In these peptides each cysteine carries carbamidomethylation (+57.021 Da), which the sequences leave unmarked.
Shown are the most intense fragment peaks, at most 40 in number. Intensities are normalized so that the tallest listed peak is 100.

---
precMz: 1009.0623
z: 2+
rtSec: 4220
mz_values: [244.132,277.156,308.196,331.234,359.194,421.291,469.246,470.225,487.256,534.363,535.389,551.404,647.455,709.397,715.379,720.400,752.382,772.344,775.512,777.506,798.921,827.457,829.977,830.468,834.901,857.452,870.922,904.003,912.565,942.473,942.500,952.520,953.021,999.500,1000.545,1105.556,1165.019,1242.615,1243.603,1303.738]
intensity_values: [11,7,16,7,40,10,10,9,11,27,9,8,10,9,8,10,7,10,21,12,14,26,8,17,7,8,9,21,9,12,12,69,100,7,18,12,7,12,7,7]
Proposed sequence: IPPILIQHYDLNIQPDK
Chance of being right: 0.99
Next best: none
Mods: none
Theoretical neutral mass: 2016.1044 Da
Precursor error: +2.8 ppm
Share of listed intensity explained: 74%
Cleavages seen: 14 of 16
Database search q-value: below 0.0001
Neutral mass: 2016.110 Da
Stretches of unproven order: P15-K17
What each peak is: y2-H2O = 244.132, b3 = 308.196, y3 = 359.194, y4-H2O = 469.246, y4-NH3 = 470.225, y4 = 487.256, b5 = 534.363, b6 = 647.455, b12 2+ = 709.397, b7 = 775.512, y13 2+ = 798.921, y7 = 827.457, b14 2+ = 829.977, y15 2+ = 904.003, b8 = 912.565, y8 = 942.500, y16 2+ = 952.520, y16 2+ 13C = 953.021, prec-NH3 2+ = 1000.545, y9 = 1105.556, y10 = 1242.615, b11 = 1303.738

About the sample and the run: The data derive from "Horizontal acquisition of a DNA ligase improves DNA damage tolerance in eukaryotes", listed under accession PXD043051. Biological source: Adineta vaga. Conditions of this sample: material: whole animal soluble protein extract. Proteolysis: trypsin. The peptides were measured on timsTOF Pro.